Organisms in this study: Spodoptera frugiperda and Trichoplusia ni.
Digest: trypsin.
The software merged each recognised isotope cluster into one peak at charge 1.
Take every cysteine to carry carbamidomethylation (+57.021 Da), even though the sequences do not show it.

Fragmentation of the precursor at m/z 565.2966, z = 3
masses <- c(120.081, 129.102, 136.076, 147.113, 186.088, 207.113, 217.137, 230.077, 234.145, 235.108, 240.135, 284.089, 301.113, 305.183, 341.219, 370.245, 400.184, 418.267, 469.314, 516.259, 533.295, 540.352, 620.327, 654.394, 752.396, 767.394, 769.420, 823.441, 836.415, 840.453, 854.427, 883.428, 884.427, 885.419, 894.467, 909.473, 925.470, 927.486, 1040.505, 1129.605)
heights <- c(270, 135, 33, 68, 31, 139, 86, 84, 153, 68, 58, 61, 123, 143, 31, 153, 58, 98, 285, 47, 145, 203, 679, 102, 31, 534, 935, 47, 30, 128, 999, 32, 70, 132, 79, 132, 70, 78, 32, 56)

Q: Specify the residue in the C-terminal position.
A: That is lysine (K).

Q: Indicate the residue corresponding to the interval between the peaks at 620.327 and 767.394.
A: A residue mass of 147.068, that of phenylalanine (F), matches the observed gap of 147.067.

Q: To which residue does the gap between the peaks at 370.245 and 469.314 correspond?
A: With a residue mass of 99.068, valine (V) matches the gap of 99.069.

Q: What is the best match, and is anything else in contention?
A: KQIVANDASFSDLASK
Estimated probability: 0.99

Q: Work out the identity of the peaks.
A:
b2-H2O 2+ 120.081
y1-H2O 129.102
y1 147.113
AN internal 186.088
SF-CO internal 207.113
ND internal 230.077
y2 234.145
SF internal 235.108
b2-NH3 240.135
AND internal 301.113
y3 305.183
QIV internal 341.219
b3 370.245
VAND internal 400.184
y4 418.267
b4 469.314
y5 533.295
b5 540.352
y6 620.327
b6 654.394
b7-NH3 752.396
y7 767.394
b7 769.420
y8-H2O 836.415
b8 840.453
y8 854.427
b9-H2O 909.473
y9 925.470
b9 927.486

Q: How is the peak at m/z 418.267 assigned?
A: m/z 418.267 is identified as y4, representing the last 4 residues (LASK), charge 1+.

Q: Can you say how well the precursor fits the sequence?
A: theoretical_mz=565.2967; error=-0.2 ppm.

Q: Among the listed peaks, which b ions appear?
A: b3, b4, b5, b6, b7, b8 and b9.